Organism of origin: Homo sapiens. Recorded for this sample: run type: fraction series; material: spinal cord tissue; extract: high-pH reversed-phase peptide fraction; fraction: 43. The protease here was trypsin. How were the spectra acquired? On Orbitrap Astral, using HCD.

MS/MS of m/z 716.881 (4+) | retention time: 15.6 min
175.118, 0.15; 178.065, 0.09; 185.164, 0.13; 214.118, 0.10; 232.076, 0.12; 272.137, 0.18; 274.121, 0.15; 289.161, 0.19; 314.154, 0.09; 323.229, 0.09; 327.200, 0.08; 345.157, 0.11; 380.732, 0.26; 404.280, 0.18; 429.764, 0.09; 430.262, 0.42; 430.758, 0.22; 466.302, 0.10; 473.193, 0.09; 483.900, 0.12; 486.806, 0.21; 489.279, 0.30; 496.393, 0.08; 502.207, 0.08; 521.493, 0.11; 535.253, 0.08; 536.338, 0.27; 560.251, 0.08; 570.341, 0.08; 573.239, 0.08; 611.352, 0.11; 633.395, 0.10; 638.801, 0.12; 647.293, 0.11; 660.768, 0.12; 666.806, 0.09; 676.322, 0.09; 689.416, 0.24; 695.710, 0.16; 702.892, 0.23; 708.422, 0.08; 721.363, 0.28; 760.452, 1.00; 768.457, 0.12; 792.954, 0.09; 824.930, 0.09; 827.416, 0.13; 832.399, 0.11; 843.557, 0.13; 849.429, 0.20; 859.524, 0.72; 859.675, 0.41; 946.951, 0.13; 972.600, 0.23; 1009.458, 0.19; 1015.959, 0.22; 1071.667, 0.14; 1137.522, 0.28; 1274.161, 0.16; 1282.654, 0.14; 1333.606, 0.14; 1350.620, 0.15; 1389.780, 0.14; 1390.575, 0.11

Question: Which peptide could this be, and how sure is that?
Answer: [TMTpro]-VLDGAVLVLC[Carbamidomethyl]AVGGVQC[Carbamidomethyl]QTMTVNR (prob. 99%)

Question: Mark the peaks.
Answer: [(175.118, "y1"), (289.161, "y2"), (489.279, "y4"), (721.363, "y6"), (849.429, "y7"), (1009.458, "y8"), (1137.522, "y9"), (647.293, "y11^2"), (1350.620, "y12"), (946.951, "y17^2"), (404.280, "b1"), (689.416, "b4"), (760.452, "b5"), (859.524, "b6"), (972.600, "b7"), (1071.667, "b8"), (272.137, "y2-NH3"), (832.399, "y7-NH3"), (560.251, "y9-H2O^2"), (638.801, "y11-NH3^2"), (1333.606, "y12-NH3"), (666.806, "y12-H2O^2"), (214.118, "internal-VN"), (232.076, "internal-C[Carbamidomethyl]A"), (274.121, "internal-LC[Carbamidomethyl]"), (345.157, "internal-LC[Carbamidomethyl]A")]

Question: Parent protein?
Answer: Elongation factor G, mitochondrial (GFM1, Q96RP9), residues 137 to 160.

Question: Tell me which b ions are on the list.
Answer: b1, b4, b5, b6, b7 and b8.

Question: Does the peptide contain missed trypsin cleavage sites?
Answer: No.

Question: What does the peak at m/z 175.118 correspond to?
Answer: For m/z 175.118, the assignment is y1: the last residue (R), charge 1+.